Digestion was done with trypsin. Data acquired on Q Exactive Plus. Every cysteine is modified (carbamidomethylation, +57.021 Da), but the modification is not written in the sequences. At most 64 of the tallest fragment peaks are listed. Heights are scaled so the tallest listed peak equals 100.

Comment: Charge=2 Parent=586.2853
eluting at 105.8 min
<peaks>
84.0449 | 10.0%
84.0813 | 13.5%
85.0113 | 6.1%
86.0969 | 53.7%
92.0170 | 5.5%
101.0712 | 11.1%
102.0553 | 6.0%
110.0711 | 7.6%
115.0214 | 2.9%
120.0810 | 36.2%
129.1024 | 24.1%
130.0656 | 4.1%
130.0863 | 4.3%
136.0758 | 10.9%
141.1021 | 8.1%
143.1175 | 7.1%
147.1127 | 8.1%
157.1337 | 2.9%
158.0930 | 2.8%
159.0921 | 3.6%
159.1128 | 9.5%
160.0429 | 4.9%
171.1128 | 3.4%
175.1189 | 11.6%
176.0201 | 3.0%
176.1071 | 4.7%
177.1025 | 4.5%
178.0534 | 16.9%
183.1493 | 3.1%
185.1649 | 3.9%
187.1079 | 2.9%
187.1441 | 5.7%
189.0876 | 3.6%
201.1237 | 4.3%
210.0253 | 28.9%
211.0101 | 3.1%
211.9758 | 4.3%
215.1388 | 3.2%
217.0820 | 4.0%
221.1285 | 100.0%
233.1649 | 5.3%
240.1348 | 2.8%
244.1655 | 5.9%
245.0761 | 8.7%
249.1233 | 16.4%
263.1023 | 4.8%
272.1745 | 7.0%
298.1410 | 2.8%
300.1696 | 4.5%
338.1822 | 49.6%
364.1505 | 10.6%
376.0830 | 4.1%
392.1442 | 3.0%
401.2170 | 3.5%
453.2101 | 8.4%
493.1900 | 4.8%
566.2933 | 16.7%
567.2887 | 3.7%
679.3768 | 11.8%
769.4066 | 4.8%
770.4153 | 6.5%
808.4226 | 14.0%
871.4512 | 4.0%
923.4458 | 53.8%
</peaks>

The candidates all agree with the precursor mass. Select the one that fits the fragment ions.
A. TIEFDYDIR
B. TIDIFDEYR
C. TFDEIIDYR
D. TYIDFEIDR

Option C. Matched b and y ion counts: 3 for A, 3 for B, 10 for C and 1 for D.

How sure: 0.99
Ions assigned: 84.0449 imm. E-H2O, 86.0969 imm. L/I, 102.0553 imm. E, 120.0810 imm. F, 136.0758 imm. Y, 158.0930 y1-NH3, 175.1189 y1, 217.0820 int. DE-CO, 221.1285 a2, 245.0761 int. DE, 249.1233 b2, 263.1023 int. FD, 338.1822 y2, 364.1505 b3, 392.1442 int. FDE, 453.2101 y3, 493.1900 b4, 566.2933 y4, 679.3768 y5, 808.4226 y6, 923.4458 y7